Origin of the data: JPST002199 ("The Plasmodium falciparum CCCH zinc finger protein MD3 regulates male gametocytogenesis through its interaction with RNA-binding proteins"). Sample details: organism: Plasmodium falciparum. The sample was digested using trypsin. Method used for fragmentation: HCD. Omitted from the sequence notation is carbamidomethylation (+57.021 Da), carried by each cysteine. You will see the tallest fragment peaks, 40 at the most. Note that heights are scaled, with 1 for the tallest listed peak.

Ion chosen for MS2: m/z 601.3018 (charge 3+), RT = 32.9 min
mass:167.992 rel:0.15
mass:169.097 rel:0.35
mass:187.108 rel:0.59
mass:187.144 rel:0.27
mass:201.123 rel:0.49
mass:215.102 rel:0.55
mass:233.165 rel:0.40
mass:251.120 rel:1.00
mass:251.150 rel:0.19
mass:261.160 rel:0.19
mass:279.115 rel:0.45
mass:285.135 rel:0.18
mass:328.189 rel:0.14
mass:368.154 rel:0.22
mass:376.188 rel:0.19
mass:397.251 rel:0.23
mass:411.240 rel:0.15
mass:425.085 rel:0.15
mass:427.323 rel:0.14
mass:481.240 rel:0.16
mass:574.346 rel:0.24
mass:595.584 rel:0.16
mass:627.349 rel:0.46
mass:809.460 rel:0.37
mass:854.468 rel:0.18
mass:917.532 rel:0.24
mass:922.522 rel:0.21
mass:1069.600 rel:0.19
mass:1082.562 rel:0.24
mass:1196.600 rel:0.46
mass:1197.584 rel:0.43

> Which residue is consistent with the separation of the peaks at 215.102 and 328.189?
The residue matching the gap of 113.087 is leucine or isoleucine (L/I), residue mass 113.084.

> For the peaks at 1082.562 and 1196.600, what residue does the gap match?
gap=114.038; residue=asparagine (N); residue mass=114.043

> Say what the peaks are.
a2+ (187.108) | b2+ (215.102) | b3+ (328.189) | int(TEH) (368.154) | int(DIF) (376.188) | y3+ (397.251) | int(LTEH) (481.240) | y5+ (627.349) | y7+ (854.468) | y9+ (1082.562) | y10+ (1196.600)

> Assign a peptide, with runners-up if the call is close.
VDIFMNNNNLTEHIK
Confidence in the match: confident, 99%

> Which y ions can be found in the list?
y3, y5, y7, y9 and y10.

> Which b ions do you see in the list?
b2 and b3.

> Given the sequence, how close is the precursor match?
The mass error is +0.4 ppm, as the calculated m/z is 601.3016.